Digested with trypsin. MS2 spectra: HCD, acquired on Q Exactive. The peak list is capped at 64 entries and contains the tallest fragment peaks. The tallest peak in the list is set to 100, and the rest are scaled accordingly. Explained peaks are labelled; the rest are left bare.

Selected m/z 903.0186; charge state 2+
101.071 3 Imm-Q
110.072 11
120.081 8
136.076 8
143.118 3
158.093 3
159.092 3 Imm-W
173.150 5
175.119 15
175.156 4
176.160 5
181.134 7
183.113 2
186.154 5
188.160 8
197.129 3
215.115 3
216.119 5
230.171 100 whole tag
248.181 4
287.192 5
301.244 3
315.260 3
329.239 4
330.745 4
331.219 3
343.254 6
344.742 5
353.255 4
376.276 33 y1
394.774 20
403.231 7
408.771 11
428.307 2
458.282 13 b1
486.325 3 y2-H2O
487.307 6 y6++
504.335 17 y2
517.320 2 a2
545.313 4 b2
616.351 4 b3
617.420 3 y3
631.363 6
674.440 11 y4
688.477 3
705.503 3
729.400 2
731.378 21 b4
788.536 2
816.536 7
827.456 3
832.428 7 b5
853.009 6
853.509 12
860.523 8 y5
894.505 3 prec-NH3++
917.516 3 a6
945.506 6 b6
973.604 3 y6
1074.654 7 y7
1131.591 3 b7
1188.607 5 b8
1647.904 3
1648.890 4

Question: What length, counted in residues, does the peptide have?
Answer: It contains 11 residues.

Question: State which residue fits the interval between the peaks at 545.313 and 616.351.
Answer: A gap of 71.038 fits alanine (A), residue mass 71.037.

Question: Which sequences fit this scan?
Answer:
* (+229.16)-K(+100.02)SADTLWGIQK(+229.16) - 90%

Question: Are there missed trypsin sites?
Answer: No, none.

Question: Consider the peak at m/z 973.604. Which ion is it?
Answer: Assignment for m/z 973.604: y6, i.e. the last 6 residues (LWGIQK), charge 1+.

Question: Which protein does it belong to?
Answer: L-lactate dehydrogenase A chain (Ldha, P06151), residues 318 to 328.